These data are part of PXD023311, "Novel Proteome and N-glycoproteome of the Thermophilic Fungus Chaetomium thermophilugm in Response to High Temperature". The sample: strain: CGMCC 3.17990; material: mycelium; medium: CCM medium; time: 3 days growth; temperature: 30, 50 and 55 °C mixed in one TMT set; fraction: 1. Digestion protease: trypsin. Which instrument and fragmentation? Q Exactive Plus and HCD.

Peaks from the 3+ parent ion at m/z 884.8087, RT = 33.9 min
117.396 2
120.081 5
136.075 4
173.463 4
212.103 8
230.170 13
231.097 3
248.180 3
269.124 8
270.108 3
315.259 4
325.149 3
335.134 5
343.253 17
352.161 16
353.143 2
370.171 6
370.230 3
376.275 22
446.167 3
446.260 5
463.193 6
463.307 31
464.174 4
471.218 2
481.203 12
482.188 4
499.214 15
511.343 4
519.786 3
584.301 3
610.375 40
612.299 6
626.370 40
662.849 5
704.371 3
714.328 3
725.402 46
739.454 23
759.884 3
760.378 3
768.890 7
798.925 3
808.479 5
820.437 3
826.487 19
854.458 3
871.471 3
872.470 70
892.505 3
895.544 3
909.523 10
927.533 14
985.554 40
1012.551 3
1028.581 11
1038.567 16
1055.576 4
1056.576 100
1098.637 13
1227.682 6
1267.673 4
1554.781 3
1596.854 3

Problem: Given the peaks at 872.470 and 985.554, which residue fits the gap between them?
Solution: Subtraction gives 113.084, which matches the residue mass of leucine or isoleucine (L/I) (113.084).

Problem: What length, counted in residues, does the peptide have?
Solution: Number of residues: 20.

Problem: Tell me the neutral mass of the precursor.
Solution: The expression (m/z − 1.00728) × 3 evaluates to 2651.404 Da.

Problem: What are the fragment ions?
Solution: y1 +K(+229.16) (376.275), y2 +S (463.307), y3 +F (610.375), y4 +D (725.402), y5 +F (872.470), y6 +L (985.554), y7 +I (1098.637), y8 +E (1227.682), y12 (1596.854), y12^2 (798.925), b1 +(+229.16)-L (343.253), b3 +PA (511.343), b4 +D (626.370), b5 +I (739.454), b6 +S (826.487), b7 +T (927.533), b8 +E (1056.576), b10 +PN (1267.673), b13 +GTE (1554.781), y5-18 (854.458), b6-18 (808.479), b7-18 (909.523), b8-18 (1038.567), a1 (315.259), a8 (1028.581), internal-PN (212.103), internal-TE (231.097), internal-PNG (269.124), internal-PNGT (370.171), internal-PNGTE (499.214), internal-PNGTEI (612.299), Imm-F (120.081), cleaved tag (230.170)

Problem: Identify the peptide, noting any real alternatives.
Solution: (+229.16)-LPADISTEPNGTEILFDFSK(+229.16), probability 99%

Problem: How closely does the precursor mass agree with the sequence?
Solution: Calculated m/z: 884.8106; error: -2.2 ppm.